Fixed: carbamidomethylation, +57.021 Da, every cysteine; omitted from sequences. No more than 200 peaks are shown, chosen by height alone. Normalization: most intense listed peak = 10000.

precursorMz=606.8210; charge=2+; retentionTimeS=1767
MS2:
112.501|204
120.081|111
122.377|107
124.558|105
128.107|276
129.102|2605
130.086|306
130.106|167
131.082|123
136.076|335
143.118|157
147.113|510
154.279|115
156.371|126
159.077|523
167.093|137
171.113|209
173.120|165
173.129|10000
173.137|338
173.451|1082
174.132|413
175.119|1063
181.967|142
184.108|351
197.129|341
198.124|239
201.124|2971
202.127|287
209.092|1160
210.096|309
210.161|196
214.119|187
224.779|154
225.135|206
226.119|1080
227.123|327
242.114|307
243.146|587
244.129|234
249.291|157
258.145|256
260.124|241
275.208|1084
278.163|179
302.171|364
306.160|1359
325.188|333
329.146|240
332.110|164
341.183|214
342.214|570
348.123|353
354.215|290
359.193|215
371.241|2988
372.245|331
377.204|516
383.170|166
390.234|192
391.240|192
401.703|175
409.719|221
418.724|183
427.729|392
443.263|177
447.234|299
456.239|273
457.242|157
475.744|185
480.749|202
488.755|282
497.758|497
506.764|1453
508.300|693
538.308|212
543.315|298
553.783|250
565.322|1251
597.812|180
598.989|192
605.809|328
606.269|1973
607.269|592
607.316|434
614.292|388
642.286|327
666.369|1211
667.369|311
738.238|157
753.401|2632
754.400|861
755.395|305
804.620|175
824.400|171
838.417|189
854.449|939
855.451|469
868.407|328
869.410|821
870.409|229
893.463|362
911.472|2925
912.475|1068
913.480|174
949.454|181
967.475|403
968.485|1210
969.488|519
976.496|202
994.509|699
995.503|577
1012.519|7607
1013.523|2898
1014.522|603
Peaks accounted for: 131.082 (int TG-CO); 159.077 (int TG); 173.129 (a2); 174.132 (a2 iso1); 175.119 (y1); 197.129 (int PV); 201.124 (b2); 202.127 (b2 iso1); 242.114 (int TGT-H2O); 258.145 (int VTG); 260.124 (int TGT); 302.171 (b3); 341.183 (b4-H2O); 354.215 (y3-NH3); 359.193 (b4); 371.241 (y3); 372.245 (y3 iso1); 377.204 (y7(2+)); 383.170 (int STGH); 418.724 (y8-H2O(2+)); 427.729 (y8(2+)); 447.234 (y9-H2O(2+)); 456.239 (y9(2+)); 497.758 (y10-H2O(2+)); 506.764 (y10(2+)); 508.300 (y4); 565.322 (y5); 597.812 (precursor-H2O(2+)); 666.369 (y6); 667.369 (y6 iso1); 753.401 (y7); 754.400 (y7 iso1); 854.449 (y8); 855.451 (y8 iso1); 893.463 (y9-H2O); 911.472 (y9); 912.475 (y9 iso1); 913.480 (y9 iso2); 994.509 (y10-H2O); 1012.519 (y10); 1013.523 (y10 iso1); 1014.522 (y10 iso2)
Sequence: TVTGTSTGHPVR (confident)
Chemical formula: C50H85N17O18; Monoisotopic mass: 1211.6258 Da; Explained intensity: 63%; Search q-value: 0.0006; Precursor neutral mass: 1211.627 Da; Peptide ends: one end was not made by the enzyme; Order taken from the database: T1-V2, P10-V11

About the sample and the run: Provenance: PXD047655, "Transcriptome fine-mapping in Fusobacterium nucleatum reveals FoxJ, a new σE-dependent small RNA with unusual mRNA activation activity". Taxon: Fusobacterium nucleatum subsp. nucleatum ATCC 23726. Sample details: strain: ATCC 23726; material: cells; genome: NZ_CP028109.1. The protease used was trypsin. Spectra were recorded on Orbitrap Fusion using HCD fragmentation.